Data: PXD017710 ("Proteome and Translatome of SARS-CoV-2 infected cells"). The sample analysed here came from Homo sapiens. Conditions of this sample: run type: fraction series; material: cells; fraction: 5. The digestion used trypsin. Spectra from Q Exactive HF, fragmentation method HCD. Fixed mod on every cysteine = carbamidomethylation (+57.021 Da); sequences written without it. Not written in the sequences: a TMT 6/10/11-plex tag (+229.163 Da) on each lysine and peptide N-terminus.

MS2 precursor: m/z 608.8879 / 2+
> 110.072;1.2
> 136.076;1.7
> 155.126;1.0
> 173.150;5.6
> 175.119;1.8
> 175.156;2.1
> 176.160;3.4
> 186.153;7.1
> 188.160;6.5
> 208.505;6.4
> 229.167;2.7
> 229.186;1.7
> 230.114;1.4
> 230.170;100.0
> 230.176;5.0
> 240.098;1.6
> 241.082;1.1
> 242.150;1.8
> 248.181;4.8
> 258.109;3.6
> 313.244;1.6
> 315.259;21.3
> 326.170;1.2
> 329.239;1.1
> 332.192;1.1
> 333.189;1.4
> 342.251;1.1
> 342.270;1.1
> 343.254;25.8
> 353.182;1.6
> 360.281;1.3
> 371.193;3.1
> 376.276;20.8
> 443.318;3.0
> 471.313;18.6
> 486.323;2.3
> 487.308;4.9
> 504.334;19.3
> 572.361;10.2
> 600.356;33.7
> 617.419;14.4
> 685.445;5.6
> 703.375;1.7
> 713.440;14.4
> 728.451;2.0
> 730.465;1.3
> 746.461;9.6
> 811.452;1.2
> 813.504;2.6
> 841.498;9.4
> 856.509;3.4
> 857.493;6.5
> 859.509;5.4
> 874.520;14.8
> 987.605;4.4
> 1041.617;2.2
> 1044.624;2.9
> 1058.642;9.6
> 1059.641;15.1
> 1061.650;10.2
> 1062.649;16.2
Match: LAGLEQK (tentative, 55%)
Peak labels: y1 = 376.276, y2 = 504.334, y4 = 746.461, y6 = 874.520, b1 = 343.254, b3 = 471.313, b5 = 713.440, b6 = 841.498, y2-H2O = 486.323, y2-NH3 = 487.308, y4-H2O = 728.451, y6-H2O = 856.509, y6-NH3 = 857.493, a1 = 315.259, a3 = 443.318, a5 = 685.445, a6 = 813.504, internal AGL = 242.150, internal LEQ-H2O = 353.182, internal LEQ = 371.193, cleaved tag = 230.170